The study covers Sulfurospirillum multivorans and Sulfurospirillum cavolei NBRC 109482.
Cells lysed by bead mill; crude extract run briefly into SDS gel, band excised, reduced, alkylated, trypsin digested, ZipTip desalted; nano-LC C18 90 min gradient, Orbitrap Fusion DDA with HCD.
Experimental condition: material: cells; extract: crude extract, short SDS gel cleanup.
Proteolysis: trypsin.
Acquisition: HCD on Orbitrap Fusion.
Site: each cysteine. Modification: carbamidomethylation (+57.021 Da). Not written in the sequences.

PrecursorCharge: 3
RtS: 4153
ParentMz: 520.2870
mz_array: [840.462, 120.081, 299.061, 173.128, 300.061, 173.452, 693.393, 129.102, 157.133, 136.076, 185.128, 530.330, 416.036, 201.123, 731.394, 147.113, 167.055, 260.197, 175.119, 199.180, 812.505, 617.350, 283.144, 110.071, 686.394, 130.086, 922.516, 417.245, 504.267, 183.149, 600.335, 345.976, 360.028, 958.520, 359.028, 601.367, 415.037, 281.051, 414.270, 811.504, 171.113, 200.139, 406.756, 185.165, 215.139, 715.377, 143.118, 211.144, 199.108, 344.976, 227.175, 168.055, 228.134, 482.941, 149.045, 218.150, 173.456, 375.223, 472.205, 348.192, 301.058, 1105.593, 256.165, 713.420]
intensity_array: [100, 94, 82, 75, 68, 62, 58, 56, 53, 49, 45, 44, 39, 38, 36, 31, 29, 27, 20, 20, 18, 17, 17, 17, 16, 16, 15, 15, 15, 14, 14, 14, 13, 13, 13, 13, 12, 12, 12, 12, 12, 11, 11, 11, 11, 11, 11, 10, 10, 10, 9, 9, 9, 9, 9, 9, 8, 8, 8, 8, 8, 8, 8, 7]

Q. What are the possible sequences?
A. ALAPTFGGINLEDIK
Estimated confidence: firm

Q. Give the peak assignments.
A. 147.11 is y1 | 260.20 is y2 | 375.22 is y3 | 504.27 is y4 | 617.35 is y5 | 731.39 is y6 | 958.52 is y9 | 1105.59 is y10 | 185.13 is b2 | 256.17 is b3 | 715.38 is b8 | 129.10 is y1-H2O | 130.09 is y1-NH3 | 157.13 is a2 | 228.13 is internal GGI | 472.21 is internal NLED | 120.08 is Imm-F